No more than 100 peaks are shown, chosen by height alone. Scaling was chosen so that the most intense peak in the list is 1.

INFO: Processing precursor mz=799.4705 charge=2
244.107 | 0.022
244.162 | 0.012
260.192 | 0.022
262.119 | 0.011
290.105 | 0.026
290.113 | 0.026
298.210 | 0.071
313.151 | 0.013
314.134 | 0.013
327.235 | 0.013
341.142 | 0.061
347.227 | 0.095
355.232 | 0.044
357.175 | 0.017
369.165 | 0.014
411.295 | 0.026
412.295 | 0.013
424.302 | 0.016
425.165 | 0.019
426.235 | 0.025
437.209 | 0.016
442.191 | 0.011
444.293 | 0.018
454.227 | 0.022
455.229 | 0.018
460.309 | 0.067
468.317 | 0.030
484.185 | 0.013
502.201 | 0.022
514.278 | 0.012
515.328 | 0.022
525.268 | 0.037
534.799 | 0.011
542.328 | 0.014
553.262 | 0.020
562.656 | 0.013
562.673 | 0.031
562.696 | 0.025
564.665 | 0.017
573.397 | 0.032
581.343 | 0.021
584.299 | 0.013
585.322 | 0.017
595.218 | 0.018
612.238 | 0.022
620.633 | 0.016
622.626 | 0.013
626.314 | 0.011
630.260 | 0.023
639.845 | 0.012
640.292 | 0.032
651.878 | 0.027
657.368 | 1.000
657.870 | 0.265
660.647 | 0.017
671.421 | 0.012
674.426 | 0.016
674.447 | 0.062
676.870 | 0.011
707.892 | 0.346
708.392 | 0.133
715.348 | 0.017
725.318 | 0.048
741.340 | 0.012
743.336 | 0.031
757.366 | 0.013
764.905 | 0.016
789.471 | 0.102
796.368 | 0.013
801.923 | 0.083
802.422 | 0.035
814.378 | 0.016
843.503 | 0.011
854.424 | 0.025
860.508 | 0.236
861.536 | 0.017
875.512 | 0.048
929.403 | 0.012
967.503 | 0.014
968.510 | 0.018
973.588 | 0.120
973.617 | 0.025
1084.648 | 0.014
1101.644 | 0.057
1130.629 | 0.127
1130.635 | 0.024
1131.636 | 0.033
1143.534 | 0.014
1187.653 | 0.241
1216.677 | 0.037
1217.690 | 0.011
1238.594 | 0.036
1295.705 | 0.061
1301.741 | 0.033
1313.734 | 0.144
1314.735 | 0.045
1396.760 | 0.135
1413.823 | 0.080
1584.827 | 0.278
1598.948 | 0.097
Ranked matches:
* LAILGPGTGFGVAGLVR	fairly confident
Elemental formula: C74H124N20O19; Monoisotopic mass: 1596.9352 Da; Error: -5.5 ppm; Explained intensity: 13%; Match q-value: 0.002; Species: Caulobacter vibrioides; Peptide ends: one end was not made by the enzyme; Stretches of unproven order: L1-A2, P6-T8, G9-F10, G11-V12, G14-R17
Fragment assignments: 298.210 -> b3 | 411.295 -> b4 | 412.295 -> b4 M+1 | 444.293 -> y4 | 468.317 -> b5 | 515.328 -> y5 | 585.322 -> y13-18^2 | 671.421 -> y7 | 875.512 -> y9 | 1130.629 -> y12 | 1131.636 -> y12 M+1 | 1187.653 -> y13 | 1413.823 -> y15

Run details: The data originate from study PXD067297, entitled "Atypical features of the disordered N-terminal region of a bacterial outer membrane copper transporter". Organism(s): Caulobacter vibrioides NA1000. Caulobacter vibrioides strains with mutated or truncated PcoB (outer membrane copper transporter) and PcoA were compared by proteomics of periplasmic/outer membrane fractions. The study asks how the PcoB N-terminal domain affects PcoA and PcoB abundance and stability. Digestion enzyme: trypsin. The data come from timsTOF Pro.